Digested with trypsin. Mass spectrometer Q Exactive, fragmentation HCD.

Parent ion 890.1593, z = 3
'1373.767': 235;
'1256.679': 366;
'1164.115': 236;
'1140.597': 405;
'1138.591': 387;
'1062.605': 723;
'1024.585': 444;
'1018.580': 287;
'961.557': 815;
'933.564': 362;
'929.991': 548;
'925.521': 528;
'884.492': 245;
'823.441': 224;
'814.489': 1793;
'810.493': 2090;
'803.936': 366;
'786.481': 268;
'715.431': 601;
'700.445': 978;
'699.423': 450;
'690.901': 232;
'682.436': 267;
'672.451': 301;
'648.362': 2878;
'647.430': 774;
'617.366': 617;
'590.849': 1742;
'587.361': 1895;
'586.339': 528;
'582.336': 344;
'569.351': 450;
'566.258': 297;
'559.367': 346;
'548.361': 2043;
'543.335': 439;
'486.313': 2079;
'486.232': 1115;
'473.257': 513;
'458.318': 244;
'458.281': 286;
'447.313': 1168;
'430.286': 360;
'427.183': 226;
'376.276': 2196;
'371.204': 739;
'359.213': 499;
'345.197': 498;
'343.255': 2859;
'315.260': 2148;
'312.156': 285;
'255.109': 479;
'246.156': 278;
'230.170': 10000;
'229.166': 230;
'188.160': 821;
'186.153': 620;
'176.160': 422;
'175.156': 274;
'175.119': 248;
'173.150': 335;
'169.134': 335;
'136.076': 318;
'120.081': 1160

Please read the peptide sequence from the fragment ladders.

The precursor ion at m/z 890.1593 carries charge 3+, so its neutral mass is 2667.456 Da.

Reading the y ions from the C-terminus, with water plus a proton (19.018) as the start:
y1 376.276: +357.258 = K(+229.16)
y2 447.313: +71.037 = A
y3 548.361: +101.048 = T
y4 647.430: +99.069 = V
y5 810.493: +163.063 = Y
y6 925.521: +115.028 = D
y7 1024.585: +99.064 = V
The last y ion falls 1643.88 short of MH+, which corresponds to a stretch of undetermined residues

The b ladder begins at 1.007 (a proton) and is read from the N-terminus:
b1 343.255: +342.248 = L/I with the terminal +229.16
b2 486.313: +143.058 = E(+14.02)
b3 587.361: +101.048 = T
b4 700.445: +113.084 = L/I
b5 814.489: +114.044 = N
b6 961.557: +147.068 = F
b7 1062.605: +101.048 = T

Across the two ladders, b 1062.605 to the complement of y 1024.585: 582.28 = a stretch of undetermined residues

Result: (tmt)-LE(me)TLNFT(582.28 Da)VDYVTAK(tmt), incomplete where a mass is shown. Any L could be I.

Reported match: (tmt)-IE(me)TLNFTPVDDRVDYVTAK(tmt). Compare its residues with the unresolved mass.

PVDDR weighs 582.276, for the gap of 582.28.
Whole peptide: calculated 2667.453 Da, measured 2667.456.

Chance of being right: 0.90
Explained peaks: 230.17 [cleaved tag], 648.36 [y9^2+], 343.26 [b1], 376.28 [y1], 315.26 [a1], 810.49 [y5], 486.31 [b2], 548.36 [y3], 587.36 [b3], 814.49 [b5], 590.85 [y8^2+], 447.31 [y2], 120.08 [Imm-F], 486.23 [VDDR internal], 700.45 [b4], 961.56 [b6], 647.43 [y4], 371.20 [DRV internal], 1062.61 [b7], 929.99 [b14^2+], 925.52 [y6], 569.35 [b3-18], 1024.59 [y7], 1138.59 [b18-17^2+], 803.94 [y12^2+], 933.56 [a6], 430.29 [y2-17], 559.37 [a3], 582.34 [y8-17^2+], 136.08 [Imm-Y], 672.45 [a4], 312.16 [PVD internal], 682.44 [b4-18], 884.49 [parent-17^3+], 458.32 [a2], 427.18 [PVDD internal]